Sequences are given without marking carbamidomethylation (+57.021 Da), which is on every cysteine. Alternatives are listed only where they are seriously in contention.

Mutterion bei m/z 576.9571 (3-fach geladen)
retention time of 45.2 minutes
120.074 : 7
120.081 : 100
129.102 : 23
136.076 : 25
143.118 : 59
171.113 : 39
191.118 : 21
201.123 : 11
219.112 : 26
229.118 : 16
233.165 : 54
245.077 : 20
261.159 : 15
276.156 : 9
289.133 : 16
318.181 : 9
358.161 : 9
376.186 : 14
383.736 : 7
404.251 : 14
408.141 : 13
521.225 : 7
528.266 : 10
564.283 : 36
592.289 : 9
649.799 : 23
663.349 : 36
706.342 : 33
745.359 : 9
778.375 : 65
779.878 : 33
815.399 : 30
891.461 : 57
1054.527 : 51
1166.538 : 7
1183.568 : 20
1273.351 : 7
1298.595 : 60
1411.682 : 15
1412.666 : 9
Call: VAFLDEYLDVCKEK
Match probability: 99%
Formula: C78H121N17O25S; Share of listed intensity explained: 95%; Bonds covered: 12 of 13; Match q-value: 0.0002; Protein match: Bacterial group 2 Ig-like protein (ANACAC_00212, B0M9B0); Taxon: Anaerostipes caccae
Assignments:
120.074 : 7 = n/a
120.081 : 100 = imm(F)
129.102 : 23 = y1-H2O
136.076 : 25 = imm(Y)
143.118 : 59 = a2
171.113 : 39 = b2
191.118 : 21 = int. AF-CO
201.123 : 11 = int. LD-CO
219.112 : 26 = int. AF
229.118 : 16 = int. LD
233.165 : 54 = int. FL-CO
245.077 : 20 = int. DE
261.159 : 15 = int. FL
276.156 : 9 = y2
289.133 : 16 = int. CK
318.181 : 9 = b3
358.161 : 9 = int. LDE
376.186 : 14 = int. FLD
383.736 : 7 = n/a
404.251 : 14 = y3
408.141 : 13 = int. DEY
521.225 : 7 = int. LDEY
528.266 : 10 = n/a
564.283 : 36 = y4
592.289 : 9 = y9++
649.799 : 23 = y10++
663.349 : 36 = y5
706.342 : 33 = y11++
745.359 : 9 = n/a
778.375 : 65 = y6
779.878 : 33 = y12++
815.399 : 30 = y13++
891.461 : 57 = y7
1054.527 : 51 = y8
1166.538 : 7 = y9-NH3
1183.568 : 20 = y9
1273.351 : 7 = n/a
1298.595 : 60 = y10
1411.682 : 15 = y11
1412.666 : 9 = n/a

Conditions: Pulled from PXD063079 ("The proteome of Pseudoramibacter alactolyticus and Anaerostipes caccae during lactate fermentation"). The study's record names Anaerostipes caccae and Pseudoramibacter alactolyticus. Recorded for this sample: material: cells; time: mid-exponential phase. Proteins were cut into peptides with trypsin. MS/MS on Q Exactive, fragmentation by HCD.